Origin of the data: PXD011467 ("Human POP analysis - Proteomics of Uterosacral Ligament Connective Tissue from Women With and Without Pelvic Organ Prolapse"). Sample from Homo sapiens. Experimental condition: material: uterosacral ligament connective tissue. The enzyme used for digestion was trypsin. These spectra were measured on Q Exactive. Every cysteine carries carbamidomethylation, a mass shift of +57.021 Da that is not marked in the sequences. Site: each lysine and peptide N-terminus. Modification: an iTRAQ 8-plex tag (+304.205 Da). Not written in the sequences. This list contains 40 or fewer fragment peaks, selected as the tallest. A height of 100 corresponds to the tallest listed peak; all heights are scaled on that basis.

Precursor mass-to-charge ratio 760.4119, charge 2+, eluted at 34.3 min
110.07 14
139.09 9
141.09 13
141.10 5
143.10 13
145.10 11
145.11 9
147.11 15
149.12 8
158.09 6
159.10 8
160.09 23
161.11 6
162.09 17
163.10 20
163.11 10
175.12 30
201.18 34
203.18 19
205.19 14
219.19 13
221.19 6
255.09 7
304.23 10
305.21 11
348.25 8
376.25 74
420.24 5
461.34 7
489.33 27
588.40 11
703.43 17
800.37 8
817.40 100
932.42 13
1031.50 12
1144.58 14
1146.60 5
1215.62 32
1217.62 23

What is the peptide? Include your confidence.
* ALVDGPCTQVR	very high

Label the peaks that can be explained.
y7: 817.40
b1: 376.25
y1: 175.12
b2: 489.33
b4: 703.43
y10: 1144.58
y8: 932.42
y9: 1031.50
b3: 588.40
y7-NH3: 800.37
a1: 348.25
a2: 461.34
y1-NH3: 158.09

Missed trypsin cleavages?
No site was missed.

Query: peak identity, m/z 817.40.
It is y7 at m/z 817.40: the last 7 residues (GPCTQVR), charge 1+.

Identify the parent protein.
Large ribosomal subunit protein eL14 (RPL14, P50914), residues 36 to 46.